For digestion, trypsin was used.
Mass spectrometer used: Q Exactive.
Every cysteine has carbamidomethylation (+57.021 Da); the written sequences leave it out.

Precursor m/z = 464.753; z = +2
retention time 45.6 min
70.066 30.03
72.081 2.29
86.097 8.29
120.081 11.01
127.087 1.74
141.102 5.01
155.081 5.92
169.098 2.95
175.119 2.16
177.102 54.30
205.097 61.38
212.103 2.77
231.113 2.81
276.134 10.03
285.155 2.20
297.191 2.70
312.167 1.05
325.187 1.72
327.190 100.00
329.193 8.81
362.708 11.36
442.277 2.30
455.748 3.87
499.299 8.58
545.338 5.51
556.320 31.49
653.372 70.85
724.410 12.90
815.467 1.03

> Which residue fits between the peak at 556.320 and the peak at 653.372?
The interval measures 97.052 and matches proline (P), residue mass 97.053.

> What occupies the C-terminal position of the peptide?
R = arginine.

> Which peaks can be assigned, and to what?
imm(P) = 70.07, imm(L/I) = 86.10, imm(F) = 120.08, internal PG-CO = 127.09, internal AP-CO = 141.10, internal PG = 155.08, internal AP = 169.10, y1 = 175.12, a2 = 177.10, b2 = 205.10, internal PGG = 212.10, b3 = 276.13, internal GGIG = 285.16, y3-NH3 = 312.17, internal PGGI = 325.19, y7++ = 327.19, y3 = 329.19, y8++ = 362.71, y4 = 442.28, p-H2O++ = 455.75, y5 = 499.30, y6 = 556.32, y7 = 653.37, y8 = 724.41

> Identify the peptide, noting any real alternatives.
GFAPGGIGPR
Probability: 0.99

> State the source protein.
Outer membrane protein assembly factor BamA (bamA, A0A9W6GVF5, Methylocystis echinoides), residues 697 to 706; number of other genes with the same peptide: 1.